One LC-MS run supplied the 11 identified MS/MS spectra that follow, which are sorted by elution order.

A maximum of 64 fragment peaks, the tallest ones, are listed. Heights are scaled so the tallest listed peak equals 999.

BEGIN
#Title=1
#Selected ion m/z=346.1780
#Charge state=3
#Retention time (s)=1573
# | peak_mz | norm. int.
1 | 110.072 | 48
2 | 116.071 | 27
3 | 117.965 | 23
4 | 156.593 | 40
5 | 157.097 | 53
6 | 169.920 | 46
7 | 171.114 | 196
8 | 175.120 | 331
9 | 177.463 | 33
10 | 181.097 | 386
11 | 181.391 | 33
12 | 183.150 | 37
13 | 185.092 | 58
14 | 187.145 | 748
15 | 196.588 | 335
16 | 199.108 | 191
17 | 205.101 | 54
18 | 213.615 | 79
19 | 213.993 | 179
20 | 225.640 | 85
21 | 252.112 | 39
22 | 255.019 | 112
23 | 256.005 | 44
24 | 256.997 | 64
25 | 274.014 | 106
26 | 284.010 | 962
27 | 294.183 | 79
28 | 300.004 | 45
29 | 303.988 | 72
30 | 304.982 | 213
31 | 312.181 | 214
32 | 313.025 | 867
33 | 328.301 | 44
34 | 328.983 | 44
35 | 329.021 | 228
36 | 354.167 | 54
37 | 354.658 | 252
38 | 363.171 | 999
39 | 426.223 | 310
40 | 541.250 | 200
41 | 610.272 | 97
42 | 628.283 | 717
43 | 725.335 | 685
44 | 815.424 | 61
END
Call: PTLPSDNHR
Estimated probability: 99%
Elemental formula: C43H69N15O15
Share of listed intensity explained: 46%
Neutral mass: 1035.512 Da
Order not shown by the fragments: P1-T2
Ions assigned: 363.171: y6²⁺, 628.283: y5, 181.097: b2-H2O, 175.120: y1, 426.223: y3, 354.658: y6-NH3²⁺, 312.181: y2, 541.250: y4, 171.114: a2, 199.108: b2, 610.272: y5-H2O, 213.615: y3²⁺, 294.183: b3-H2O, 185.092: int PS, 354.167: y6-H2O²⁺, 205.101: y3-NH3²⁺, 157.097: int PS-CO, 110.072: imm H, 156.593: y2²⁺, 252.112: int NH

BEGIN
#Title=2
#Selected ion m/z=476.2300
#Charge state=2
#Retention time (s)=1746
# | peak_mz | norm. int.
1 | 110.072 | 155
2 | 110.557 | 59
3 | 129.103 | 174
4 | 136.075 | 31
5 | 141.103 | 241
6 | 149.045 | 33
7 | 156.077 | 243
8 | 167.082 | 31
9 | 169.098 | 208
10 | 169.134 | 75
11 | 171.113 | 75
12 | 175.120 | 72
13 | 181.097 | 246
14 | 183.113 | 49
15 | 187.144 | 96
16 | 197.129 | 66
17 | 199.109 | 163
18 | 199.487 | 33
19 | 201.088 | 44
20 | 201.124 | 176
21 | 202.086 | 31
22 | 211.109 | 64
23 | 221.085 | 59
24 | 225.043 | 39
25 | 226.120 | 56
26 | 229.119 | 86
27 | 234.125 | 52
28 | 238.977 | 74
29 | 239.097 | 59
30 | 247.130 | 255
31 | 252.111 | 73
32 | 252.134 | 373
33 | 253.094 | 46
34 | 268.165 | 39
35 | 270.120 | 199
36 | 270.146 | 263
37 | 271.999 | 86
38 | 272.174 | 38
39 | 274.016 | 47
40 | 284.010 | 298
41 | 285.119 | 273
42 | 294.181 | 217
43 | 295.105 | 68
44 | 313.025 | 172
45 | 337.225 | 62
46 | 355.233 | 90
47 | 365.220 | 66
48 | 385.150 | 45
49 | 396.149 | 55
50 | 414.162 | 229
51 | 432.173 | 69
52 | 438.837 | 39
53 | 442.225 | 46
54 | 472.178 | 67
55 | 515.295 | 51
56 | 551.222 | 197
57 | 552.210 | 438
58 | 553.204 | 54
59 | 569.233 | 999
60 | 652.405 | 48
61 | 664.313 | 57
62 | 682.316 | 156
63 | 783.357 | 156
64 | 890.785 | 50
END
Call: APTLPSDNH
Estimated probability: 99%
Elemental formula: C40H62N12O15
Share of listed intensity explained: 60%
Neutral mass: 950.445 Da
Order not shown by the fragments: A1-P2
Ions assigned: 569.233: y5, 552.210: y5-NH3, 252.134: b3-H2O, 285.119: y5²⁺, 270.146: b3, 181.097: int PT-H2O, 156.077: y1, 141.103: a2, 414.162: int PSDN, 169.098: b2, 270.120: y2, 551.222: y5-H2O, 199.109: int PT, 682.316: y6, 783.357: y7, 110.072: imm H, 171.113: int PT-CO, 252.111: y2-H2O, 472.178: y4, 365.220: b4-H2O, 664.313: y6-H2O, 253.094: y2-NH3, 385.150: y3

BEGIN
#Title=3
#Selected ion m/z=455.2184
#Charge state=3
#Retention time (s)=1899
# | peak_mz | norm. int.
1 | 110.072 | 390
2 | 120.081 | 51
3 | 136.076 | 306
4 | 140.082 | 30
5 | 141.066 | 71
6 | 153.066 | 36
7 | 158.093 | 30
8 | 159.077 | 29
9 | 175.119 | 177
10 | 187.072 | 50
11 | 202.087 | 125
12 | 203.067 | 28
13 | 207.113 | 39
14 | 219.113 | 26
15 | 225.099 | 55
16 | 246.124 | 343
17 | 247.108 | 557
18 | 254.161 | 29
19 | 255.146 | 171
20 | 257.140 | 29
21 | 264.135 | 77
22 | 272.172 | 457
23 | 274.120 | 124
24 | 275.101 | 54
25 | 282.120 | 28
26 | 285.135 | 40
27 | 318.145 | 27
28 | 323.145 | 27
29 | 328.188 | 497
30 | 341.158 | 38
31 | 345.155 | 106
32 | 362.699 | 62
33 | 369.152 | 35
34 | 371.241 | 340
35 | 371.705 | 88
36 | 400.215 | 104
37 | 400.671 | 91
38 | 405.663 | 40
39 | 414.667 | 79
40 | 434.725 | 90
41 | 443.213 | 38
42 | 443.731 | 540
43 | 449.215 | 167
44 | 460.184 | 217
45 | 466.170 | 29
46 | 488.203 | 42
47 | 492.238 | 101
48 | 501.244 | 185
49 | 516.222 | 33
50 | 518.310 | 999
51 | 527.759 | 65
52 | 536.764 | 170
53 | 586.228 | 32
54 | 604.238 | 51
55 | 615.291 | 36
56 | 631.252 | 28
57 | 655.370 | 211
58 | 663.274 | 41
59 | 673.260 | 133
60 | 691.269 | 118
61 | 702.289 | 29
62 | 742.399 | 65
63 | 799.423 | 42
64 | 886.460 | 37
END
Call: QYADSGSHFVPR
Estimated probability: 99%
Elemental formula: C60H86N18O19
Share of listed intensity explained: 78%
Neutral mass: 1362.633 Da
Order not shown by the fragments: Q1-Y2
Ions assigned: 518.310: y4, 443.731: y8²⁺, 328.188: y5²⁺, 272.172: y2, 110.072: imm H, 371.241: y3, 136.076: imm Y, 460.184: b4-H2O, 655.370: y5, 501.244: y9²⁺, 175.119: y1, 255.146: y2-NH3, 536.764: y10²⁺, 449.215: p-H2O³⁺, 274.120: b2-H2O, 691.269: b7-H2O, 345.155: b3-H2O, 400.215: y7²⁺, 492.238: y9-H2O²⁺, 434.725: y8-H2O²⁺, 371.705: y6²⁺, 414.667: b8-H2O²⁺, 264.135: a2, 527.759: y10-H2O²⁺, 742.399: y6, 362.699: y6-H2O²⁺, 225.099: int SH, 275.101: b2-NH3, 120.081: imm F, 604.238: b6-H2O, 187.072: int AD, 488.203: b9-H2O²⁺, 799.423: y7, 285.135: int HF, 886.460: y8, 369.152: int SGSH, 158.093: y1-NH3, 254.161: y2-H2O, 257.140: int HF-CO, 159.077: int AD-CO, 203.067: int DS, 282.120: int GSH

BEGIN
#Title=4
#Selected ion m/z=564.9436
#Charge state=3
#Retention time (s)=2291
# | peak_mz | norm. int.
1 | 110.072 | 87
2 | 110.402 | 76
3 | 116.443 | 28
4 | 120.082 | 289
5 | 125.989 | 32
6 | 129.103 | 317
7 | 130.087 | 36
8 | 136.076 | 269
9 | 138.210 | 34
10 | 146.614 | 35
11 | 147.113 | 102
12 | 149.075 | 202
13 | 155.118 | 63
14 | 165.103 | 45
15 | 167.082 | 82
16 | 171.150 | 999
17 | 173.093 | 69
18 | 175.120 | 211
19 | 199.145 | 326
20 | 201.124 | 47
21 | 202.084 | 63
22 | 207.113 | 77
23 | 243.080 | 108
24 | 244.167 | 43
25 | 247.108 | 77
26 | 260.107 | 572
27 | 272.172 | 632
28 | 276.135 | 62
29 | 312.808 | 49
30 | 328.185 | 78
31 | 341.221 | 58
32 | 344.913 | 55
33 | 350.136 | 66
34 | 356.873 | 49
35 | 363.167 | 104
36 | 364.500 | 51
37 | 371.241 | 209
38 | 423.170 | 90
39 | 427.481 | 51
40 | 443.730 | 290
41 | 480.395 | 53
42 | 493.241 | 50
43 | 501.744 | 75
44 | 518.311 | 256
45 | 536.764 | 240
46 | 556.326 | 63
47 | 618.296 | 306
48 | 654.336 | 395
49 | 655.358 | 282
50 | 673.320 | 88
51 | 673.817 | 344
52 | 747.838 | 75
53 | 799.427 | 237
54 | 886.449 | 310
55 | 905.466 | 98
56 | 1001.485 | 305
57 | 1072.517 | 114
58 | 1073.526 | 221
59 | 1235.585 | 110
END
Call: VVMQYADSGSHFVPR
Estimated probability: 99%
Elemental formula: C75H113N21O22S
Share of listed intensity explained: 71%
Neutral mass: 1691.809 Da
Order not shown by the fragments: M3-Q4, G9-S10
Ions assigned: 171.150: a2, 272.172: y2, 260.107: int MQ, 673.817: y12-NH3²⁺, 199.145: b2, 886.449: y8, 618.296: y11²⁺, 1001.485: y9, 443.730: y8²⁺, 120.082: imm F, 655.358: y5, 136.076: imm Y, 518.311: y4, 536.764: y10²⁺, 799.427: y7, 175.120: y1, 371.241: y3, 1072.517: y10, 1235.585: y11, 363.167: int QYA, 423.170: int MQY, 673.320: y12-H2O²⁺, 110.072: imm H, 328.185: y5²⁺, 747.838: y13²⁺, 350.136: int YAD

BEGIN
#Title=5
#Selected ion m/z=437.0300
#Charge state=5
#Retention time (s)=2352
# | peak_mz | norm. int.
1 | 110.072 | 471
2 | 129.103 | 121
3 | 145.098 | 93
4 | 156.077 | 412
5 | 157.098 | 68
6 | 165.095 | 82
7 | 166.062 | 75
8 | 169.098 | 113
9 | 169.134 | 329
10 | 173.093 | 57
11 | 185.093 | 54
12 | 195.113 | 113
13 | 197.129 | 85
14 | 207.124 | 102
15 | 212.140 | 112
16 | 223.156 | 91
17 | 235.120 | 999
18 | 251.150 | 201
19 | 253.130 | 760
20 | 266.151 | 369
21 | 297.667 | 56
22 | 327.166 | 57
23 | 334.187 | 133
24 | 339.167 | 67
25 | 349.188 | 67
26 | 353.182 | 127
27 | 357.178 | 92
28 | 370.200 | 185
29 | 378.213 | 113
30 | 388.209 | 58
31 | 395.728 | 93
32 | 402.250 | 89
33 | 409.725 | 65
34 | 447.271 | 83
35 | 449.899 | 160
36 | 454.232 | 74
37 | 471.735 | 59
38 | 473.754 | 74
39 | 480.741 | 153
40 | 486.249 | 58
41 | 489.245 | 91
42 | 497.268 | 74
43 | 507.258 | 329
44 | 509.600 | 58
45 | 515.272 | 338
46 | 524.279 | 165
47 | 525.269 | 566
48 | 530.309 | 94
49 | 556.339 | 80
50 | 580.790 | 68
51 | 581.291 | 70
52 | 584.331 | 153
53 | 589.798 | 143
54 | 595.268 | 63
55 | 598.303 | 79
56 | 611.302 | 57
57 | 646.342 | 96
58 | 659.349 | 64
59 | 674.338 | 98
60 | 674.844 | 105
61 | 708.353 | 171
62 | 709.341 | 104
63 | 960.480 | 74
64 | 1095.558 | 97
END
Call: TASPPAIPVHLHPHQTMIPH
Estimated probability: 90%
Elemental formula: C99H153N29O25S
Share of listed intensity explained: 74%
Neutral mass: 2180.114 Da
Order not shown by the fragments: T1-A2, S3-P4, P8-V9, H10-H12, P13-Q15, T16-I18
Ions assigned: 235.120: y2-H2O, 253.130: y2, 525.269: b6, 110.072: imm H, 156.077: y1, 266.151: int PPA, 515.272: y13³⁺, 507.258: b6-H2O, 169.134: int PV-CO, 251.150: int HL, 708.353: y6-H2O, 449.899: y11³⁺, 480.741: y8²⁺, 584.331: int PVHLH, 334.187: int PVH, 353.182: int ASPP, 169.098: int PA, 195.113: int PP, 674.844: y11²⁺ 13C, 709.341: y6-NH3, 674.338: y11²⁺, 145.098: a2, 357.178: b4, 223.156: int HL-CO, 197.129: int PV, 447.271: int IPVH, 598.303: y5, 960.480: y8, 454.232: b5, 157.098: int SP-CO, 339.167: b4-H2O, 595.268: int PHQTM, 471.735: y8-H2O²⁺, 388.209: int HLH, 173.093: b2, 185.093: int SP

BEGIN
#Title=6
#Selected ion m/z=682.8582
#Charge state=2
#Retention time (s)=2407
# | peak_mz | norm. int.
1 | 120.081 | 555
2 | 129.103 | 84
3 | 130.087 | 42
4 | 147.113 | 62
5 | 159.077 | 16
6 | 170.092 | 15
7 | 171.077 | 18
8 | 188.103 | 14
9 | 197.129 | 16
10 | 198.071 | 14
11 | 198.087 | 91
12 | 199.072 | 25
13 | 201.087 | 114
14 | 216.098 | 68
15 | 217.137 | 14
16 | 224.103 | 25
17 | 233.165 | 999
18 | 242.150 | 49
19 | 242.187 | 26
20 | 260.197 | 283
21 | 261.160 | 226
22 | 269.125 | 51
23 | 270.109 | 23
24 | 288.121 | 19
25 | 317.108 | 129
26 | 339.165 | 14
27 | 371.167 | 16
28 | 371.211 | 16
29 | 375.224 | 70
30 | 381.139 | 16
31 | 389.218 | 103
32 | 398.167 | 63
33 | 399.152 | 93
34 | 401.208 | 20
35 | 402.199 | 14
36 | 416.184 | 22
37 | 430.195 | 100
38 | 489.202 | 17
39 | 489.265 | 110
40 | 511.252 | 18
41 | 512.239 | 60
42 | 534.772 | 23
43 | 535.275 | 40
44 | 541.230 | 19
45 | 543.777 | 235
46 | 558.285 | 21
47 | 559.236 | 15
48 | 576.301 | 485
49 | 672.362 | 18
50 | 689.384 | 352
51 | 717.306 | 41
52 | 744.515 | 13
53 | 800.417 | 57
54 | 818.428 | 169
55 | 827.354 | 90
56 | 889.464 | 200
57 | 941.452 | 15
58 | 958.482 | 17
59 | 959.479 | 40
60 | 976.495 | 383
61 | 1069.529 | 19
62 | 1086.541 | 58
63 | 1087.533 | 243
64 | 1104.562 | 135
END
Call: FIQSAEISNDLK
Estimated probability: 99%
Elemental formula: C60H97N15O21
Share of listed intensity explained: 88%
Neutral mass: 1363.702 Da
Order not shown by the fragments: F1-I2
Ions assigned: 233.165: a2, 120.081: imm F, 576.301: y5, 976.495: y9, 689.384: y6, 260.197: y2, 1087.533: y10-NH3, 543.777: y10-H2O²⁺, 261.160: b2, 889.464: y8, 818.428: y7, 1104.562: y10, 317.108: int SND, 201.087: int AE, 489.265: y4, 389.218: b3, 430.195: int ISND, 198.087: int QS-H2O, 129.103: y1-H2O, 375.224: y3, 216.098: int QS, 147.113: y1, 1086.541: y10-H2O, 800.417: y7-H2O, 242.150: int IQ, 130.087: y1-NH3, 959.479: y9-NH3, 242.187: y2-H2O, 270.109: int SAE-H2O, 558.285: y5-H2O, 401.208: y7-NH3²⁺, 288.121: int SAE, 672.362: y6-NH3, 958.482: y9-H2O, 159.077: int SA, 371.211: b3-H2O, 188.103: int QS-CO

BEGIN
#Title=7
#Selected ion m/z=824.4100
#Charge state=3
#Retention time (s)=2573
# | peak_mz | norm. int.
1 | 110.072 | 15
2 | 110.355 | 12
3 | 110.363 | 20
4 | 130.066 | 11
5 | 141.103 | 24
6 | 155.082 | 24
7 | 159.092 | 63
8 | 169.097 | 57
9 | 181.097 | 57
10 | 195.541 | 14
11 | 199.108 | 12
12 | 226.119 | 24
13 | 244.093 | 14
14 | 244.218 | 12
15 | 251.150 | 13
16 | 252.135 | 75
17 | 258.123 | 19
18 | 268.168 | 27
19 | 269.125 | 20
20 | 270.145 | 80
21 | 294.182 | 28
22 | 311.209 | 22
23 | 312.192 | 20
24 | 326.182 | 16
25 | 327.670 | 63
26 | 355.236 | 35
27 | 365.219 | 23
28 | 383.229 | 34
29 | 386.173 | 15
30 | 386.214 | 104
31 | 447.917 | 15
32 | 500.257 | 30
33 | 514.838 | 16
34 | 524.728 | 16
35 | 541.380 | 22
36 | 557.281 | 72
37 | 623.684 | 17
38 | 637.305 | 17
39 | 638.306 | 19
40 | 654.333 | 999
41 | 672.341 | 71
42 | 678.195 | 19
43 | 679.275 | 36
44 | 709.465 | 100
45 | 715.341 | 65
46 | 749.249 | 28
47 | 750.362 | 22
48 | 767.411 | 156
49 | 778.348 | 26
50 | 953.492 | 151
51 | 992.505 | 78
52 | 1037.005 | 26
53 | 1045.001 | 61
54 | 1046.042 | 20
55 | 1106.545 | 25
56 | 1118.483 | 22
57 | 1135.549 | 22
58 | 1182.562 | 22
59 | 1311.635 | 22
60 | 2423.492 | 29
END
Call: [Carbamyl]-PTLPSDNHRVEGTAWLPGNPGGR
Estimated probability: 90%
Elemental formula: C106H163N35O34
Share of listed intensity explained: 60%
Neutral mass: 2470.208 Da
Order not shown by the fragments: P1-V10, E11-A14, P20-R23
Ions assigned: 654.333: y7, 767.411: y8, 953.492: y9, 386.214: y4, 557.281: y6, 715.341: b13-H2O²⁺, 159.092: imm W, 327.670: y7²⁺, 500.257: y5, 294.182: int TLP-H2O, 268.168: int LPG, 1106.545: y21-H2O²⁺, 155.082: int PG, 1311.635: y13, 269.125: int PGN, 312.192: int TLP, 258.123: int AW, 637.305: y7-NH3, 110.072: imm H

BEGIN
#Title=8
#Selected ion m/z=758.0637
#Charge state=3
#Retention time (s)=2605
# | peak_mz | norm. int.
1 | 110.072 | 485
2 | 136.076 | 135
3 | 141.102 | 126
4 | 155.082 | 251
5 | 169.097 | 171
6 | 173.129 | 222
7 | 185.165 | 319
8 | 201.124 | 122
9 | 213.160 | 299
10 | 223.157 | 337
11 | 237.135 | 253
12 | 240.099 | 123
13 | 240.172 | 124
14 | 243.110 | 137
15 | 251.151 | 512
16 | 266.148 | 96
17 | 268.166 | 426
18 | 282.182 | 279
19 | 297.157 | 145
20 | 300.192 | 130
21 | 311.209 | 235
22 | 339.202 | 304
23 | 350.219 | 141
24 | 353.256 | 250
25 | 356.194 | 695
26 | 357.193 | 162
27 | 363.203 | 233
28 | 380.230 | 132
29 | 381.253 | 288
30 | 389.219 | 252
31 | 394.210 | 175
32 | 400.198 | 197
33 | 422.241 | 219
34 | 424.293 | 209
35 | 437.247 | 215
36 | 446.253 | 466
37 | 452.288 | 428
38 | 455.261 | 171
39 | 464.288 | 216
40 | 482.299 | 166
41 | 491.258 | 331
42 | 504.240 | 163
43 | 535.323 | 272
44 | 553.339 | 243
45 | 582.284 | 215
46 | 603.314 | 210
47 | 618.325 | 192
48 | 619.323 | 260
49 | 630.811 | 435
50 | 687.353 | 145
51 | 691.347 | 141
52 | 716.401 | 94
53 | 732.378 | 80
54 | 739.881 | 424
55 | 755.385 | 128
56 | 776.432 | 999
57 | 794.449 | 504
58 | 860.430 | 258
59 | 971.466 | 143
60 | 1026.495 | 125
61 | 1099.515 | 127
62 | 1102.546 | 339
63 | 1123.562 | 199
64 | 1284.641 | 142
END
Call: APGLITPGSPPPAQQNQYVHIS
Estimated probability: 99%
Elemental formula: C102H158N28O31
Share of listed intensity explained: 55%
Neutral mass: 2271.169 Da
Order not shown by the fragments: A1-P2, G3-L4, P7-S9, P12-Q15, N16-Q17, H20-S22
Ions assigned: 776.432: b9-H2O, 356.194: y3, 794.449: b9, 110.072: imm H, 452.288: b5, 268.166: int PGL, 739.881: y13²⁺, 339.202: b4, 381.253: int PGLI, 535.323: b6-H2O, 619.323: int PPPAQQ, 860.430: y7, 553.339: b6, 311.209: a4, 363.203: int PPPA, 437.247: y4-H2O, 424.293: a5, 400.198: int YVH, 618.325: y5, 394.210: int PPAQ, 455.261: y4, 169.097: b2, 482.299: int PGLIT, 297.157: int PAQ, 971.466: y8-NH3, 1284.641: y11, 350.219: int VHI, 691.347: y12²⁺, 136.076: imm Y, 1099.515: y9-NH3, 141.102: a2, 201.124: y2-H2O

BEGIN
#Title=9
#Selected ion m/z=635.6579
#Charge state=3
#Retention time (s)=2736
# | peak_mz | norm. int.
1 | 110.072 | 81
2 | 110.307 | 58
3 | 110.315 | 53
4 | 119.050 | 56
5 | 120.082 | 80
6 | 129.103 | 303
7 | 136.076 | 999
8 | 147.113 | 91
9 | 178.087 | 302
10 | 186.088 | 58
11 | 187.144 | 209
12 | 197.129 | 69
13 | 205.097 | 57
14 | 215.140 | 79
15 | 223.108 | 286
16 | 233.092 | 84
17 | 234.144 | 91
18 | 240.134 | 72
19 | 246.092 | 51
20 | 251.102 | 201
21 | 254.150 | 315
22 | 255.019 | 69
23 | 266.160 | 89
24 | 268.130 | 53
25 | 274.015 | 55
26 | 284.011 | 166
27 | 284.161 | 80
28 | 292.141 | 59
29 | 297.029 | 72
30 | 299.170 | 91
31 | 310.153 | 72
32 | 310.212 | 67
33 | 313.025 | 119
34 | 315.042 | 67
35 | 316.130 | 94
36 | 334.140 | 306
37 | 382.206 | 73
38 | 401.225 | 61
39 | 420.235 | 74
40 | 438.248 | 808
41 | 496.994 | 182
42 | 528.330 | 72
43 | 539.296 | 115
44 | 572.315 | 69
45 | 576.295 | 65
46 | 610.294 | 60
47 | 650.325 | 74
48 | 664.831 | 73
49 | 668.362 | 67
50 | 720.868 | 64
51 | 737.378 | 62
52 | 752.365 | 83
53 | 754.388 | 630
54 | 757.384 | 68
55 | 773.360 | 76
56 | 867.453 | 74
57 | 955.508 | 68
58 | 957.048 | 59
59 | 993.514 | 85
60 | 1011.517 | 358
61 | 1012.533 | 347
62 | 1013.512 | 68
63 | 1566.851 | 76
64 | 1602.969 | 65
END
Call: YSTLLANMGSLSQTPGHK
Estimated probability: 90%
Elemental formula: C82H133N23O27S
Share of listed intensity explained: 58%
Neutral mass: 1903.952 Da
Order not shown by the fragments: Y1-S2, T3-L4, L5-M8, G9-L11, S12-Q13, P15-H17
Ions assigned: 136.076: imm Y, 438.248: y4, 754.388: y7, 1011.517: y10, 334.140: b3-H2O, 129.103: y1-H2O, 223.108: a2, 187.144: int TL-CO, 251.102: b2, 539.296: y5, 299.170: int LAN, 147.113: y1, 266.160: y2-H2O, 993.514: y10-H2O, 233.092: b2-H2O, 110.072: imm H, 215.140: int TL, 650.325: y6-NH3, 420.235: y4-H2O, 197.129: int TL-H2O, 720.868: y14²⁺, 292.141: int PGH, 186.088: int AN, 246.092: int NM

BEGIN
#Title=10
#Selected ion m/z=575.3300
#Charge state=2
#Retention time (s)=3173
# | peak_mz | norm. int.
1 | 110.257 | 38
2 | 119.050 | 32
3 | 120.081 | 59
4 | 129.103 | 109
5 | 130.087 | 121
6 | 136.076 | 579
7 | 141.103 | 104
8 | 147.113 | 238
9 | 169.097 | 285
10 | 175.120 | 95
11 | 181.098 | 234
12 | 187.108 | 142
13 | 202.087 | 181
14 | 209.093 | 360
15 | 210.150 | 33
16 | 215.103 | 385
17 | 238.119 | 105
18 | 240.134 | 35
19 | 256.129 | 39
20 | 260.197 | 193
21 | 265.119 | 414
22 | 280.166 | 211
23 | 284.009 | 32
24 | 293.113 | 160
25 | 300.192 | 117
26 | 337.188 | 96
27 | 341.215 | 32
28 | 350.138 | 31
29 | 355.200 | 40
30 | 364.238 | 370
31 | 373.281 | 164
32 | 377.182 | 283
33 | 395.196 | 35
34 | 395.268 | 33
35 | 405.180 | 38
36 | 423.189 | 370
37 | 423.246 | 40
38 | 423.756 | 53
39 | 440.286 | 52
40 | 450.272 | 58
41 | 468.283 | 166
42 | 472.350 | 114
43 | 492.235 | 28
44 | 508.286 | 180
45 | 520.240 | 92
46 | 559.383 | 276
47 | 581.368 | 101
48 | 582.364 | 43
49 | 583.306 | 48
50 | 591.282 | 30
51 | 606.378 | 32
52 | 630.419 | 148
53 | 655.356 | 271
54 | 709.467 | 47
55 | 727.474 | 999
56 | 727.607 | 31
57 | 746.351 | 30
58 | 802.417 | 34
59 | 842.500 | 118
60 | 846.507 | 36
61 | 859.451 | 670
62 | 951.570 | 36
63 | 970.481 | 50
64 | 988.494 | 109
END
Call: [Gln->pyro-Glu]-QPVDPASVLLK
Estimated probability: 99%
Elemental formula: C53H88N12O16
Share of listed intensity explained: 59%
Neutral mass: 1148.645 Da
Order not shown by the fragments: Q1-P2
Ions assigned: 727.474: y7, 215.103: int VD, 364.238: y7²⁺, 423.189: b4, 209.093: b2, 169.097: int PA, 559.383: y5, 147.113: y1, 181.098: a2, 280.166: a3, 260.197: y2, 468.283: int PASVL, 373.281: y3, 630.419: y6, 187.108: int SV, 130.087: y1-NH3, 842.500: y8, 300.192: int SVL, 472.350: y4, 129.103: y1-H2O, 238.119: int PAS-H2O, 141.103: int PA-CO, 581.368: int PASVLL, 520.240: b5, 709.467: y7-H2O, 355.200: int PASV, 256.129: int PAS, 405.180: b4-H2O, 395.196: a4, 591.282: b6

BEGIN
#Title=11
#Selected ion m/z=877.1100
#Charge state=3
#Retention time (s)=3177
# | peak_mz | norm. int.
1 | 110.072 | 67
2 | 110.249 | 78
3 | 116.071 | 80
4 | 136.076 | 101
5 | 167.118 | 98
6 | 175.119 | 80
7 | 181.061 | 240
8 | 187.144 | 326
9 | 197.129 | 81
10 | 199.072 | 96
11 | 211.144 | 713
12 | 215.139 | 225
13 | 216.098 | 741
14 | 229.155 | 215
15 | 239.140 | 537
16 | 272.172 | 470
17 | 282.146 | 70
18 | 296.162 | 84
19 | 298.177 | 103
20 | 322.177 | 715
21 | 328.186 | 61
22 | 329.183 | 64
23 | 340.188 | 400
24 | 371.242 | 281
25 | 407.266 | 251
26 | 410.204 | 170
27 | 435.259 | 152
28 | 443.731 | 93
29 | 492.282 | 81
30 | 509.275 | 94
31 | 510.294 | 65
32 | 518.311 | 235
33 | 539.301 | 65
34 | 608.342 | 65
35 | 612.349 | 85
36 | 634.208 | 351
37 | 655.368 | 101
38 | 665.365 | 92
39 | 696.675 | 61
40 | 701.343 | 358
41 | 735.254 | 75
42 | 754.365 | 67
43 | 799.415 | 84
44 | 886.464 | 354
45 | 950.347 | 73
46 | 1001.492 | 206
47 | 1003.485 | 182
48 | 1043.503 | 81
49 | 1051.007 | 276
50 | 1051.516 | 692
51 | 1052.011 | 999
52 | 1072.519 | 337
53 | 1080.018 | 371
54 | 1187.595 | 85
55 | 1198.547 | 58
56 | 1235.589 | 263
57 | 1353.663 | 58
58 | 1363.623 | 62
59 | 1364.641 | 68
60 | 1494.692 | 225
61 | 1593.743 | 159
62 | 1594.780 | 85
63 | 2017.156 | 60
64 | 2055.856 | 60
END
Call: [Acetyl]-TLTLGPPSQVVMQYADSGSHFVPR
Estimated probability: 99%
Elemental formula: C117H181N31O36S
Share of listed intensity explained: 63%
Neutral mass: 2628.308 Da
Order not shown by the fragments: T1-L4, P6-V10, G18-S19
Ions assigned: 1052.011: y19²⁺ 13C, 216.098: int SQ, 1051.516: y19²⁺, 239.140: b2-H2O, 272.172: y2, 340.188: b3-H2O, 1080.018: y20²⁺, 886.464: y8, 1072.519: y10, 187.144: int LT-CO, 371.242: y3, 1235.589: y11, 518.311: y4, 215.139: int LT, 1494.692: y13, 229.155: a2, 1001.492: y9, 410.204: int PPSQ, 1593.743: y14, 655.368: y5, 136.076: imm Y, 509.275: int PPSQV, 443.731: y8²⁺, 799.415: y7, 197.129: int VP, 116.071: a1, 175.119: y1, 282.146: int PPS, 110.072: imm H, 608.342: int PPSQVV, 510.294: b5-H2O, 1363.623: y12, 328.186: y5²⁺

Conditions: Sample from Homo sapiens. How were the ions fragmented? By HCD.